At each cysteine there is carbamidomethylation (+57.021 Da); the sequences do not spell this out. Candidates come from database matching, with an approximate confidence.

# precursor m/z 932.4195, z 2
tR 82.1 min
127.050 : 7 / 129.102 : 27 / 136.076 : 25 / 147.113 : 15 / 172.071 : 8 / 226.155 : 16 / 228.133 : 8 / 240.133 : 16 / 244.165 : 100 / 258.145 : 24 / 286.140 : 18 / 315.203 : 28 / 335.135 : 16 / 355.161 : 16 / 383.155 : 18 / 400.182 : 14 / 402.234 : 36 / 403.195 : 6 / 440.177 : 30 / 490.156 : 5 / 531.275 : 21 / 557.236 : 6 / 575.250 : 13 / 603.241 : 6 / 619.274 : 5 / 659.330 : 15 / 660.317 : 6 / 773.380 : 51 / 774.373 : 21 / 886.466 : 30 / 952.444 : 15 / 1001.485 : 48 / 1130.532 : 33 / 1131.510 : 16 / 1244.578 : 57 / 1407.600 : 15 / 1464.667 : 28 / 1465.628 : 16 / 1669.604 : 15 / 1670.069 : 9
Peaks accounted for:
147.113 y1+ +K
244.165 y2+ +P
315.203 y3+ +A
402.234 y4+ +S
531.275 y5+ +E
659.330 y6+ +Q
773.380 y7+ +N
886.466 y8+ +I
1001.485 y9+ +D
1130.532 y10+ +E
1244.578 y11+ +N
1464.667 y13+ +GY
286.140 b3+ +N(+0.98)GI
400.182 b4+ +N
129.102 y1-H2O+
226.155 y2-H2O+
383.155 b4-NH3+
440.177 b5-NH3+
603.241 b6-NH3+
258.145 a3+
172.071 int(NG)
228.133 int(IN)
335.135 int(NGY)
136.076 immonium Y
Ranked matches: {"N(+0.98)GINGYNEDINQESAPK": "75%", "NGIN(+0.98)GYNEDINQESAPK": "25%"}
Same sequence; the site is what is uncertain.
From protein: DNA replication licensing factor MCM6 (MCM6, Q14566)
Taxon: Homo sapiens
Measured neutral mass: 1862.824 Da

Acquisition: The specimen is from Homo sapiens. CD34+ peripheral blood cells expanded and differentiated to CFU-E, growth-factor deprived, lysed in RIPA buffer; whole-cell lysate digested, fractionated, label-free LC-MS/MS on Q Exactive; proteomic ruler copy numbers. Experimental condition: strain: primary erythroid progenitor (CFU-E) cells; material: whole cell lysate; clinical group: healthy donor; treatment: unstimulated, growth factor deprived; method: label-free LC-MS/MS, Q Exactive. Peptide fragmentation: HCD.